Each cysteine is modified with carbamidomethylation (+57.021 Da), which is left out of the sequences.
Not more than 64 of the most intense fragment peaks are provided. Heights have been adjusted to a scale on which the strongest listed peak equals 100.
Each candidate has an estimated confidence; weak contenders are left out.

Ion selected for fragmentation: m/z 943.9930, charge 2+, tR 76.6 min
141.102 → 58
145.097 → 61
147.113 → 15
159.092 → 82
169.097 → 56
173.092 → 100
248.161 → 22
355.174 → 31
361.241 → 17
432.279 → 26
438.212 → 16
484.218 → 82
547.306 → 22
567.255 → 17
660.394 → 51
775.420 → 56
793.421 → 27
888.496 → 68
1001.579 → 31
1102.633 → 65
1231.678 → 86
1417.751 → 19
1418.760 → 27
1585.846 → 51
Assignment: TAEPAWETILDIDALTK (very strong, 99%)
Precursor error: +2.2 ppm | Share of listed intensity explained: 97% | Cleavages seen: 14 of 16 | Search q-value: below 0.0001 | Protein match: Serine protease, peptidase family S9A (CCNA_03802, A0A0H3CD87) | Location: 133-149 | Observed mass: 1885.971 Da | Stretches of unproven order: T1-A2, P4-A5
Ions assigned: 141.102 -> int(PA-CO), 145.097 -> a2, 147.113 -> y1, 159.092 -> W immonium, 169.097 -> int(PA), 173.092 -> b2, 248.161 -> y2, 355.174 -> int(PAW), 361.241 -> y3, 432.279 -> y4, 484.218 -> int(EPAW), 547.306 -> y5, 660.394 -> y6, 775.420 -> y7, 793.421 -> y14^2+, 888.496 -> y8, 1001.579 -> y9, 1102.633 -> y10, 1231.678 -> y11, 1417.751 -> y12, 1418.760 -> y12 13C, 1585.846 -> y14

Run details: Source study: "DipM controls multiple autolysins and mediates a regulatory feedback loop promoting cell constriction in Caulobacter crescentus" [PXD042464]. The origin of the sample is Caulobacter vibrioides. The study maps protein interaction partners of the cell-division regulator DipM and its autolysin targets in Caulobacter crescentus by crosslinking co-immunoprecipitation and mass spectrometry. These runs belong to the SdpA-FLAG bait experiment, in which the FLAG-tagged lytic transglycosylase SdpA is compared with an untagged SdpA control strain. The sample: strain: NA1000 derivative; material: cells; extract: anti-FLAG co-immunoprecipitation after formaldehyde crosslinking. Peptides were generated by digestion with trypsin. Setup: Q Exactive Plus, HCD.